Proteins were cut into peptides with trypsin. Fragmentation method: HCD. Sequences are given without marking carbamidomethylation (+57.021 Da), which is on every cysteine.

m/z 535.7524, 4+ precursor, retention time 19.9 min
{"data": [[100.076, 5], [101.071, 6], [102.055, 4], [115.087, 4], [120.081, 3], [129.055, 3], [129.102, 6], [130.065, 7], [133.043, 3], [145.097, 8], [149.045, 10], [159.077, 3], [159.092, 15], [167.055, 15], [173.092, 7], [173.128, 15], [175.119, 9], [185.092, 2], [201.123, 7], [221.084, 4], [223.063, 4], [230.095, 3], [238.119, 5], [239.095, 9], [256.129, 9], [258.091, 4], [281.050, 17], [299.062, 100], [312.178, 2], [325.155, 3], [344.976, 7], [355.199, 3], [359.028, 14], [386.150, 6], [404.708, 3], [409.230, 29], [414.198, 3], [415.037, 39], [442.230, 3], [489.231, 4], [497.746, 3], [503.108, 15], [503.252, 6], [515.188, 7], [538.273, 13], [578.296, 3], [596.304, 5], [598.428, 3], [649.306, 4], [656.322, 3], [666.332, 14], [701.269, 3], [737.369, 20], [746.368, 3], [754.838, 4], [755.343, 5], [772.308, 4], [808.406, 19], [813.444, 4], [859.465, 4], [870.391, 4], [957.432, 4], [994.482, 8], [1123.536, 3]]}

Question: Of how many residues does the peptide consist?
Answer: Number of residues: 19.

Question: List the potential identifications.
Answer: {"ATTVTGTPCQEWAAQEPHR": "very strong"}

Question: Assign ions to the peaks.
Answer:
409.230,y3
737.369,y6
808.406,y7
159.092,immonium W
666.332,y5
538.273,y4
175.119,y1
256.129,b3-H2O
994.482,y8
145.097,a2
173.092,b2
515.188,PCQE internal
101.071,immonium Q
386.150,PCQ internal
755.343,y12^2 isotope
102.055,immonium E
772.308,PCQEWA internal
754.838,y12^2
649.306,y5-NH3
489.231,y8-NH3^2
325.155,y5-NH3^2
133.043,immonium C(cam)
404.708,y7^2
1123.536,y9
497.746,y8^2
701.269,PCQEW internal
355.199,b4-H2O
312.178,y2